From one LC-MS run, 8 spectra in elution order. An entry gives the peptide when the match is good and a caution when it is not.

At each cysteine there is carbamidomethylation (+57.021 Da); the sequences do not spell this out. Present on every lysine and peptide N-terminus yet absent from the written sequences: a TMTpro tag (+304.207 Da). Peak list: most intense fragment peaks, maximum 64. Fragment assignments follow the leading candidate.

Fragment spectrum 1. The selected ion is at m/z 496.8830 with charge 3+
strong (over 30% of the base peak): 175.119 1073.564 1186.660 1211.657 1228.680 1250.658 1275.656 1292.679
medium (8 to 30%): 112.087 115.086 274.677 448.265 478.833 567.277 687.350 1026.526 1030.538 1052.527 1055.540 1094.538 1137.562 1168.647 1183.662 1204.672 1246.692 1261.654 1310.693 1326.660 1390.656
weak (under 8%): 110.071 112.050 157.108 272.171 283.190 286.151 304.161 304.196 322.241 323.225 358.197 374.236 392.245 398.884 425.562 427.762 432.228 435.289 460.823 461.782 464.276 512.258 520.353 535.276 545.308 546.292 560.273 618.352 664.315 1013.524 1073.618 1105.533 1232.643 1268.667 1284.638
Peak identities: {"112.087": "Imm-R-NH3", "157.108": "y1-H2O", "175.119": "y1", "274.677": "b2++", "286.151": "y2-H2O", "304.161": "y2", "392.245": "b1", "520.353": "a2", "687.350": "a3"}
Best hit: SRS(+79.97)M(+15.99)S(+79.97)RER (45%); or something unlisted (55%)

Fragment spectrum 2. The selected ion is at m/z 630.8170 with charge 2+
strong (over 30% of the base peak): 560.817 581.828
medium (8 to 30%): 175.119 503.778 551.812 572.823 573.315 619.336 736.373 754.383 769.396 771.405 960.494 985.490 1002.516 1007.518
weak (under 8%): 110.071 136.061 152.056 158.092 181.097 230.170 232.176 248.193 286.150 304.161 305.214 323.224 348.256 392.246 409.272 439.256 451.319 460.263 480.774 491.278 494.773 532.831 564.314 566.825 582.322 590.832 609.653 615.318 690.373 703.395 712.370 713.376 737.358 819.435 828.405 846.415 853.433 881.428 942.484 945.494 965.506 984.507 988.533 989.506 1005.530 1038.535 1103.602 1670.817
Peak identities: {"158.092": "y1-NH3", "175.119": "y1", "286.150": "y2-H2O", "304.161": "y2", "305.214": "intact tag", "392.246": "b1", "460.263": "y3", "494.773": "b6-H3PO4++", "581.828": "precursor-H3PO4++", "703.395": "b4-H3PO4", "771.405": "y6-H3PO4", "988.533": "b6-H3PO4"}
Best hit: SS(+79.97)IERER (50%); or something unlisted (50%)

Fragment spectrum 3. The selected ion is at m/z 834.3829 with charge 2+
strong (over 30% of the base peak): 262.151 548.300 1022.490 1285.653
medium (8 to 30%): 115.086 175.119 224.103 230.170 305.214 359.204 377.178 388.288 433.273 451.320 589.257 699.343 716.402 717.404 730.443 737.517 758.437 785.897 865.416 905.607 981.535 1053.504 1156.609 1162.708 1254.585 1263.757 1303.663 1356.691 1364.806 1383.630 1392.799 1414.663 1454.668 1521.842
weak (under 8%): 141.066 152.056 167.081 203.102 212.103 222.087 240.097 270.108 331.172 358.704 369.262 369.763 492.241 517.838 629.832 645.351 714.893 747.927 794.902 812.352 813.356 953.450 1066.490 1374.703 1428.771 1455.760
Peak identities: {"175.119": "y1", "262.151": "y2", "305.214": "intact tag", "433.273": "b1", "716.402": "y6", "865.416": "y7-H2O", "953.450": "b6-H3PO4", "1066.490": "y9-H3PO4"}
Best hit: QANS(+79.97)S(+79.97)VAQRSR (40%); or QANS(+79.97)SVAQRS(+79.97)R (25%); or QANSS(+79.97)VAQRS(+79.97)R (10%); or something unlisted (25%)
Same sequence; the site is what is uncertain.

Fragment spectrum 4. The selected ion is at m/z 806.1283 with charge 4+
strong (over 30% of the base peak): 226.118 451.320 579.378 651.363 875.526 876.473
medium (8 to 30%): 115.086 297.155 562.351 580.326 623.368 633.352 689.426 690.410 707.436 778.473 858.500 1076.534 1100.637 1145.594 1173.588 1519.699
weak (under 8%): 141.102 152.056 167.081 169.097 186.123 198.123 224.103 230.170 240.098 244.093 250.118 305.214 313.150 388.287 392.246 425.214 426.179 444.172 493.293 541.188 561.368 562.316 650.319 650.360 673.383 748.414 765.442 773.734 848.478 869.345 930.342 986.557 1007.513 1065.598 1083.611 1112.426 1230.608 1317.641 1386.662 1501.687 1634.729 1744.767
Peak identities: no assignments
Best hit: not identified

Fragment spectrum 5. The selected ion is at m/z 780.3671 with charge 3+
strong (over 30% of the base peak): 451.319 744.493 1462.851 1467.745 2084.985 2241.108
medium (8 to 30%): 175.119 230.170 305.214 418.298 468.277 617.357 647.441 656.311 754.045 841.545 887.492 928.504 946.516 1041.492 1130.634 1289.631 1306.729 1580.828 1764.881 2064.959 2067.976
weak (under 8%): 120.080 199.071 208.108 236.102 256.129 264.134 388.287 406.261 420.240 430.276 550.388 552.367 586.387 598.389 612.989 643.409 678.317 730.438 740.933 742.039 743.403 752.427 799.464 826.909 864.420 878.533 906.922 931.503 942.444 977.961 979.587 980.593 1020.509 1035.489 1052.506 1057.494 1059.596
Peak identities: no assignments
Best hit: no confident match

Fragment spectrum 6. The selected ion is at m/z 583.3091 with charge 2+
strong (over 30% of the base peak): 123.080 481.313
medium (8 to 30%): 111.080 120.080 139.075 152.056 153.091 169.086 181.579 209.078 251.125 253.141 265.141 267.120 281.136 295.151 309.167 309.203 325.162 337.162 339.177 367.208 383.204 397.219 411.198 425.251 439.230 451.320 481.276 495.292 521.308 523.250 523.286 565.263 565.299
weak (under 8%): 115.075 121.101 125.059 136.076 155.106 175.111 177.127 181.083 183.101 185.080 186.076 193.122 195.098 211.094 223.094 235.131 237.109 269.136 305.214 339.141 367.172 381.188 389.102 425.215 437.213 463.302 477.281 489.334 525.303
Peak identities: no assignments
Best hit: unassigned

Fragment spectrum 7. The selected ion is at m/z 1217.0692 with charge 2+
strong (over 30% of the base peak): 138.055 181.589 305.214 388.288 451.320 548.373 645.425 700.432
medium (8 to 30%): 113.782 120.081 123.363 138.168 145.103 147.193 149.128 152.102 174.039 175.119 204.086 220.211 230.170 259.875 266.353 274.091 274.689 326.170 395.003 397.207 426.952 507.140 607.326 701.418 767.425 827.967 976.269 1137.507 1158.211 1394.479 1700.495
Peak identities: no assignments
Best hit: not identified

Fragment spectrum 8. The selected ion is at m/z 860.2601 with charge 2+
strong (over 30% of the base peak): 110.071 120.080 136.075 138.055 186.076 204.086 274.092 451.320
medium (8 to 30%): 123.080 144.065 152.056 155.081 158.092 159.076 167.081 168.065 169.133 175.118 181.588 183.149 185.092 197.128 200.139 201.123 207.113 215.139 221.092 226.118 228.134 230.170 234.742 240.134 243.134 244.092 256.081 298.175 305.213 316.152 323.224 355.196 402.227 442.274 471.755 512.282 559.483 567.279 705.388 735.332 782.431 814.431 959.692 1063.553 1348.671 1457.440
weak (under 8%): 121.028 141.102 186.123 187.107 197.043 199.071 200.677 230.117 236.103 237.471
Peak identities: no assignments
Best hit: none found

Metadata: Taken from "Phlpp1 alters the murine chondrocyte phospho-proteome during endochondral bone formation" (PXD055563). Organism(s): Mus musculus. Sample conditions: material: chondrocytes; extract: phosphopeptide enriched (Fe-NTA); fraction: 03. The protease here was trypsin. For these measurements the instrument was Orbitrap Fusion Lumos.